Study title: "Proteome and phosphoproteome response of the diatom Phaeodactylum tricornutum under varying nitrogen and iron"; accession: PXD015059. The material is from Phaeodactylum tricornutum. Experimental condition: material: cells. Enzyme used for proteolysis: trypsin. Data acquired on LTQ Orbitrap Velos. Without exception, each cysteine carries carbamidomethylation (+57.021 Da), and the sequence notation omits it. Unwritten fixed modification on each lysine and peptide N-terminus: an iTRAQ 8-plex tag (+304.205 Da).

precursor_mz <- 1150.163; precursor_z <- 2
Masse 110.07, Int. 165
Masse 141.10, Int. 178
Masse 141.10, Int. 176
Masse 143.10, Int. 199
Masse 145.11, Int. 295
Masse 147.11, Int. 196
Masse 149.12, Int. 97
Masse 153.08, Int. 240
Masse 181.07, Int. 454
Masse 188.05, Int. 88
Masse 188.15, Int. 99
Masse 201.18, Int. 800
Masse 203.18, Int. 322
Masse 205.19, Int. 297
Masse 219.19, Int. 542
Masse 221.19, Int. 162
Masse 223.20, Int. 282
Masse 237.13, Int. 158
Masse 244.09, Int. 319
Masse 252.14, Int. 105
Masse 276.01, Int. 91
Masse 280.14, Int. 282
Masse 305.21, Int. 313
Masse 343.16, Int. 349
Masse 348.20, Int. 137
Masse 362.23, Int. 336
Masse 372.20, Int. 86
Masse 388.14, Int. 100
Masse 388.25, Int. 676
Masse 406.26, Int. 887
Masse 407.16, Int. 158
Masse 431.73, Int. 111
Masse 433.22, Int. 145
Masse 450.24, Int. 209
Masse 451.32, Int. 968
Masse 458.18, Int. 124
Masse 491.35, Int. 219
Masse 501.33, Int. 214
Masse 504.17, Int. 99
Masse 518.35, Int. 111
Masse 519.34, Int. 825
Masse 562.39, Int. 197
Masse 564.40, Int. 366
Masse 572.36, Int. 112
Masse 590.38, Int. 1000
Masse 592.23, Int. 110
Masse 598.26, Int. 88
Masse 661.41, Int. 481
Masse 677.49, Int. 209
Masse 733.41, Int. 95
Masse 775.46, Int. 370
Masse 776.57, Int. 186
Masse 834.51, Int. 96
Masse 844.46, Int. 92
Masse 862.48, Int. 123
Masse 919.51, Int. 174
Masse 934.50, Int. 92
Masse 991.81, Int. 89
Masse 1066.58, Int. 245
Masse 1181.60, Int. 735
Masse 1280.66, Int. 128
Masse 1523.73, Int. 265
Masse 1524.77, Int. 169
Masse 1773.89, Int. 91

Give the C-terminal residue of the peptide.
Lysine, symbol K.

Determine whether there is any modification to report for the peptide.
No, none to report.

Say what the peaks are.
244.09 = int(QD); 305.21 = whole tag; 406.26 = b_1; 451.32 = y_1; 458.18 = int(DVQD); 491.35 = a_2; 501.33 = b_2-H2O; 519.34 = b_2; 562.39 = a_3; 564.40 = y_2; 572.36 = b_3-H2O; 590.38 = b_3; 661.41 = b_4; 677.49 = y_3; 775.46 = b_5; 844.46 = b_6-H2O; 862.48 = b_6; 919.51 = b_7; 1066.58 = b_8; 1181.60 = b_9; 1280.66 = b_10; 1523.73 = b_12

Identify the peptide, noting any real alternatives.
- TLAANSGFDVQDVLLK	0.99

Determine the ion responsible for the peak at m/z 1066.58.
m/z: 1066.58 | Ion: b_8 | Description: the first 8 residues (TLAANSGF), charge 1+

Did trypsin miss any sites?
No missed cleavages.

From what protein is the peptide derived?
Uncharacterized protein (PTTT1_LOCUS22563, A0A8J9X3V6), residues 283 to 298.